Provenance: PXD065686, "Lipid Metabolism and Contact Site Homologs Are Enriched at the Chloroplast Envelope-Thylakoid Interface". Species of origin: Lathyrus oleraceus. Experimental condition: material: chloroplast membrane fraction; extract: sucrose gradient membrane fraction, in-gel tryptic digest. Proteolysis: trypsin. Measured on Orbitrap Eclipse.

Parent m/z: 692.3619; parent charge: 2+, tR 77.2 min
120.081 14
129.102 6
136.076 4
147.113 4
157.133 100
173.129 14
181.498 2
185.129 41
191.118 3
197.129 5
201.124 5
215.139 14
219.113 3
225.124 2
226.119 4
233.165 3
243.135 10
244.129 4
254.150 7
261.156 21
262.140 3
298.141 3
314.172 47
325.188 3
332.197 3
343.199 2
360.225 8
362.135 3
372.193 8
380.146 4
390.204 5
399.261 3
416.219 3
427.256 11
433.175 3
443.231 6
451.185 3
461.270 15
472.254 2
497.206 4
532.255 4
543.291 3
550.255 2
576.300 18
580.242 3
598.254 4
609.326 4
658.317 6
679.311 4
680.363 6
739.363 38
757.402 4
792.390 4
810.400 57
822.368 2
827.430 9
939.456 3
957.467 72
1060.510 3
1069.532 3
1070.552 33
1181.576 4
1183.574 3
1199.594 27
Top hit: AIELFAYDTVNK
Posterior probability: 99%
Lower-ranked matches: nothing close
Formula: C64H98N14O20 | Explained intensity: 86% | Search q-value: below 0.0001 | Precursor neutral mass: 1382.709 Da
Ions assigned:
120.081 14 Imm-F
129.102 6 y1-H2O+
136.076 4 Imm-Y
147.113 4 y1+
157.133 100 a2+
173.129 14 TV-CO internal
181.498 2 none
185.129 41 b2+
191.118 3 FA-CO internal
197.129 5 none
201.124 5 TV internal
215.139 14 IE-CO internal
219.113 3 FA internal
225.124 2 IE-H2O internal
226.119 4 none
233.165 3 none
243.135 10 IE internal
244.129 4 y2-NH3+
254.150 7 none
261.156 21 y2+
262.140 3 none
298.141 3 none
314.172 47 b3+
325.188 3 none
332.197 3 LFA internal
343.199 2 y3-NH3+
360.225 8 y3+
362.135 3 YDT-H2O internal
372.193 8 ELF-H2O internal
380.146 4 YDT internal
390.204 5 ELF internal
399.261 3 a4+
416.219 3 none
427.256 11 b4+
433.175 3 none
443.231 6 none
451.185 3 AYDT internal
461.270 15 y4+
472.254 2 none
497.206 4 FAYD internal
532.255 4 none
543.291 3 none
550.255 2 none
576.300 18 y5+
580.242 3 none
598.254 4 none
609.326 4 none
658.317 6 none
679.311 4 none
680.363 6 none
739.363 38 y6+
757.402 4 none
792.390 4 y7-H2O+
810.400 57 y7+
822.368 2 none
827.430 9 none
939.456 3 y8-H2O+
957.467 72 y8+
1060.510 3 none
1069.532 3 none
1070.552 33 y9+
1181.576 4 y10-H2O+
1183.574 3 none
1199.594 27 y10+